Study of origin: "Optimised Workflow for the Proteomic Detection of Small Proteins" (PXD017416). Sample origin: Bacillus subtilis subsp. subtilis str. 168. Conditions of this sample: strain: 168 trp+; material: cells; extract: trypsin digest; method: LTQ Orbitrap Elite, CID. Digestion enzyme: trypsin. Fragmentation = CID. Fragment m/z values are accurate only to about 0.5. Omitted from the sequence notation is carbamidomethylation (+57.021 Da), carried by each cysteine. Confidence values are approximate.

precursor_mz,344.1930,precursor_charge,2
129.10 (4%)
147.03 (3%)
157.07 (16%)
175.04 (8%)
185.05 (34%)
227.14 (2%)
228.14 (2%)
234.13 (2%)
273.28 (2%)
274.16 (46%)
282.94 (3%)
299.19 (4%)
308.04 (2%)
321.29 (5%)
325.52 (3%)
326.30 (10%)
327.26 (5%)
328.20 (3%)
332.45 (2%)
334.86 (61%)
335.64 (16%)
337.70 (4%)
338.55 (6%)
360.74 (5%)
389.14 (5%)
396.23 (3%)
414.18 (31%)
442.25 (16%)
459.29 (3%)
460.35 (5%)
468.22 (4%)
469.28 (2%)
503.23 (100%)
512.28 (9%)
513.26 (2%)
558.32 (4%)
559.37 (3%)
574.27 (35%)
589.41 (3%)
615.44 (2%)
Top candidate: AGVADVR
Certainty: 0.98
Chemical formula: C28H50N10O10 | Theoretical neutral mass: 686.3711 Da | Precursor mass error: +0.4 ppm | Explained intensity: 43% | Cleavages seen: 5 of 6 | From protein: SubC (subC, Q2XP38) | Taxon: Bacillus subtilis | Measured neutral mass: 686.371 Da | Cleavage: one end was not made by the enzyme | Order not shown by the fragments: A1-G2
Labelled peaks: 334.86 is precursor-H2O²⁺ | 274.16 is y2 | 414.18 is b5 | 157.07 is y1-H2O | 442.25 is y4-H2O | 175.04 is y1 | 389.14 is y3 | 460.35 is y4 | 299.19 is b4 | 129.10 is b2 | 396.23 is b5-H2O | 228.14 is b3 | 513.26 is b6